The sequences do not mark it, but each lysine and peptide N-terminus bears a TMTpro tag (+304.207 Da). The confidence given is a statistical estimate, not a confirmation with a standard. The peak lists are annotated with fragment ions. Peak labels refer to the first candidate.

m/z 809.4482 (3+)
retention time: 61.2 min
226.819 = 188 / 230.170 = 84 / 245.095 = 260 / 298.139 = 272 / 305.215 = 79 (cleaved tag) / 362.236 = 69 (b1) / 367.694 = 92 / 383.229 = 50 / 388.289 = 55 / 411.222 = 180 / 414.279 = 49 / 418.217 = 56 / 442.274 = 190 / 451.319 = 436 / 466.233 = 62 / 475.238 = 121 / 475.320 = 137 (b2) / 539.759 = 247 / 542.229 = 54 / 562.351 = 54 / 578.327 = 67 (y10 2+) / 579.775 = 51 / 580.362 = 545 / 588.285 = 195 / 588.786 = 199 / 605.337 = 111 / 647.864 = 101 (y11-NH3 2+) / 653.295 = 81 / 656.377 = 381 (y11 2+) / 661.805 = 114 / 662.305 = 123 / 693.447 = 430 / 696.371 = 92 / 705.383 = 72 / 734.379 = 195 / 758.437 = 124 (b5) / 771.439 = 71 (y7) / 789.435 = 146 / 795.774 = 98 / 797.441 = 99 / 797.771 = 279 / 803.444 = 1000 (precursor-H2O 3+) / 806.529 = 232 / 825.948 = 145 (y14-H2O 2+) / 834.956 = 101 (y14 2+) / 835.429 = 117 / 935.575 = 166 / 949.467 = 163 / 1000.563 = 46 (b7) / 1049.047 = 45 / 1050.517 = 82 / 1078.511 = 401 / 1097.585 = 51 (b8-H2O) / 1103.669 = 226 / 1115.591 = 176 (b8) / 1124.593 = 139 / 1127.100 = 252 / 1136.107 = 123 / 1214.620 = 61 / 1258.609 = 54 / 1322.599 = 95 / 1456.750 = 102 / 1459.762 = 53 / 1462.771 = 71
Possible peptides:
1) GIPADLEDRRVEITGPVER (probable)
Mods: only the fixed ones; Elemental formula: C98[13C]7H177N29[15N]2O34; Theoretical neutral mass: 2425.3250 Da; Error: -0.9 ppm; Share of listed intensity explained: 25%; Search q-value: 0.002; Order not shown by the fragments: P3-D5, L6-E7, R10-E12, I13-R19
Further peaks fit a co-eluting peptide: HYETNEPM[Oxidation]PAELIEK, 3+, precursor 809.09. Ions: 451.32: y1, 580.36: y2, 605.34: b2, 693.45: y3, 734.38: b3, 806.53: y4, 835.43: b4, 935.58: y5, 949.47: b5, 1078.51: b6, 1103.67: y7, 1322.60: b8

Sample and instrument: Enzyme: trypsin. Mass spectrometer: Orbitrap Fusion Lumos.